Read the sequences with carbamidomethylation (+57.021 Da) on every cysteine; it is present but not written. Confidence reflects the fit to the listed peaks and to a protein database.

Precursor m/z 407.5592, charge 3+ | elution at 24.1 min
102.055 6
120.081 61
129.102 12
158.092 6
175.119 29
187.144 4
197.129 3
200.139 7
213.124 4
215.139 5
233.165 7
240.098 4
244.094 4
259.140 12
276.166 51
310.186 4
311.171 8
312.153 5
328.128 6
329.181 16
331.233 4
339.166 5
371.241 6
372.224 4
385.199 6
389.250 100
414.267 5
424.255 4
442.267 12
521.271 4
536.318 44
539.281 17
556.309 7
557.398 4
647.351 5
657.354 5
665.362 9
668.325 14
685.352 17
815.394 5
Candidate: KAELNEFLTR
Est. probability: 0.99
Mods: none
Calculated mass: 1219.6561 Da
Precursor mass error: -0.3 ppm
Intensity explained: 88%
Bond coverage: 8 of 9
Observed mass: 1219.656 Da
Residues the ladder does not order: K1-A2
What each peak is: 389.250 [y3], 120.081 [F immonium], 276.166 [y2], 536.318 [y4], 175.119 [y1], 685.352 [b6], 539.281 [b5-NH3], 329.181 [b3], 668.325 [b6-NH3], 442.267 [b4], 259.140 [y2-NH3], 665.362 [y5], 311.171 [b3-H2O], 556.309 [b5], 200.139 [b2], 102.055 [E immonium], 158.092 [y1-NH3], 371.241 [y3-H2O], 312.153 [b3-NH3], 215.139 [int LT], 647.351 [y5-H2O], 657.354 [a6], 815.394 [b7-NH3], 187.144 [int LT-CO], 424.255 [b4-H2O], 213.124 [b4-NH3 2+], 244.094 [int NE], 372.224 [y3-NH3], 197.129 [int LT-H2O]

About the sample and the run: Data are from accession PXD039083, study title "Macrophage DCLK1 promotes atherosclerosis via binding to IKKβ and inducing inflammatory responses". The biological source of the sample is Homo sapiens. Experimental condition: strain: HEK293T; material: cell lysate immunoprecipitate; genotype: Flag-DCLK1 overexpression; extract: co-immunoprecipitation. The peptides result from digestion with trypsin. Mass spectrometer: Q Exactive Plus. Fragmentation method: HCD.